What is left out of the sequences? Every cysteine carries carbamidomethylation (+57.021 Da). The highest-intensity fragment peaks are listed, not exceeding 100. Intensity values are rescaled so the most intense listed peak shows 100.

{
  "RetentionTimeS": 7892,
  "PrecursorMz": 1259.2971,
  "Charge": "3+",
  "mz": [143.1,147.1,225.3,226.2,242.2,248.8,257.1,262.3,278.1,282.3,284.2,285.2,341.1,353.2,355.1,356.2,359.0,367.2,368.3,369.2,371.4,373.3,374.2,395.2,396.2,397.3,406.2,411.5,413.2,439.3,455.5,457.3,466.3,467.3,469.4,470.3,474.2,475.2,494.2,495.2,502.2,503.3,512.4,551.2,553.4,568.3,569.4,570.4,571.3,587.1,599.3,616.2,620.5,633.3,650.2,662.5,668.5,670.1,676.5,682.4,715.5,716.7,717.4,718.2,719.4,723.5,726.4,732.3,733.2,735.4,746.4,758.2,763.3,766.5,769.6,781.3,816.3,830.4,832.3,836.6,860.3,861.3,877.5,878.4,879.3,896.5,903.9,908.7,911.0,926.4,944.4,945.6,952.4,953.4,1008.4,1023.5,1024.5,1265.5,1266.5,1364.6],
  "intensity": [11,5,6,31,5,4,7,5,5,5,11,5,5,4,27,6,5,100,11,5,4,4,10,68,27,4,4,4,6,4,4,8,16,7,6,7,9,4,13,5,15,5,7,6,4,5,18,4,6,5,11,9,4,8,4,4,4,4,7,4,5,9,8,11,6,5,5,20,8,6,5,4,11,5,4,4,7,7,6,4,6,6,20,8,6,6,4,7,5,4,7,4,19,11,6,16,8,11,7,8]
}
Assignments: 147.1 -> y1; 284.2 -> y2; 395.2 -> b4; 413.2 -> y3; 466.3 -> a5; 494.2 -> b5; 551.2 -> y5-H2O; 569.4 -> y5; 570.4 -> y5 13C; 732.3 -> y6; 733.2 -> y6 13C; 830.4 -> b8-H2O; 877.5 -> y7-H2O; 878.4 -> y7-H2O 13C; 952.4 -> y8; 953.4 -> y8 13C; 1023.5 -> y9; 1024.5 -> y9 13C; 1265.5 -> y11; 1266.5 -> y11 13C; 1364.6 -> y12
First choice: [Gln->pyro-Glu]-QLGLVPQEFNFNPFETVQQIVVNQAGYYGVEHK - 0.90
Mods: cyclisation to pyroglutamate on the N-terminus
Precursor mass error: +0.3 ppm
Intensity explained: 31%
Cleavages seen: 11 of 32
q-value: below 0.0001

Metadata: The sample was obtained from Salmonella phage SPN3US. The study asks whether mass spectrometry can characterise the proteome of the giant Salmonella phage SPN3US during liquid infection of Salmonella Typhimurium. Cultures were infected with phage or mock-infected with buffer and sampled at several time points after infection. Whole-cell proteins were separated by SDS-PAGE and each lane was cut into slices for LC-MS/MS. The digesting enzyme was trypsin. MS instrument: Orbitrap Fusion Lumos. Fragment tolerance: 0.5 m/z.